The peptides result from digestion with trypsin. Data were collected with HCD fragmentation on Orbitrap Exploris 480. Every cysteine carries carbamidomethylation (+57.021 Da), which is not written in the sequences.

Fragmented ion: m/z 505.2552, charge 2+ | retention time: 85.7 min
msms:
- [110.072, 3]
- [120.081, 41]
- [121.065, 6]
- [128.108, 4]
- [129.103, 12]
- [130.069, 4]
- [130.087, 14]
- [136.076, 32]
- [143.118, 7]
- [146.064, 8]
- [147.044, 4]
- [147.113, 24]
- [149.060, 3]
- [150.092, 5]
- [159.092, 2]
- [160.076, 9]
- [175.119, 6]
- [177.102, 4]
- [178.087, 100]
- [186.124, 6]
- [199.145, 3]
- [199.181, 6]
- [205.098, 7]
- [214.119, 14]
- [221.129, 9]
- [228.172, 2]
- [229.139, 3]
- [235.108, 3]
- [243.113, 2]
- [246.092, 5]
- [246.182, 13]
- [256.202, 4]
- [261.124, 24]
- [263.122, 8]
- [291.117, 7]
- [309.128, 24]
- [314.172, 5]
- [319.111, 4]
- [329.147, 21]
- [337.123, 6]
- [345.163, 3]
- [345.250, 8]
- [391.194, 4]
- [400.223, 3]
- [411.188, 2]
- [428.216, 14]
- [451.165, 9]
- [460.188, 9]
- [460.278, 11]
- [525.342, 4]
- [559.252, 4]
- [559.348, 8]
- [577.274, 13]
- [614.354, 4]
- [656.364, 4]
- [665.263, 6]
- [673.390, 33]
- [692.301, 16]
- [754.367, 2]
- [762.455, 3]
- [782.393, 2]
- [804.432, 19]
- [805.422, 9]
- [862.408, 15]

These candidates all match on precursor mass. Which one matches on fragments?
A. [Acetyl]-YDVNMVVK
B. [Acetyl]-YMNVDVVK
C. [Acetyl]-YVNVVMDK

B fits best. In terms of matched b and y ions, the counts are 5 for A, 10 for B and 2 for C.

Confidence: 0.85
Fragment matches:
ion	m/z
y1-H2O+	129.103
y1-NH3+	130.087
imm. Y	136.076
y1+	147.113
a1+	178.087
int. NV-CO	186.124
int. VV	199.145
int. NV	214.119
y2-H2O+	228.172
int. MN	246.092
y2+	246.182
a2+	309.128
int. VDV	314.172
b2-H2O+	319.111
int. NVD	329.147
b2+	337.123
int. MNV	345.163
y3+	345.250
int. NVDV	428.216
b3+	451.165
int. MNVD	460.188
y4+	460.278
y5+	559.348
y6-NH3+	656.364
b5+	665.263
y6+	673.390
y7+	804.432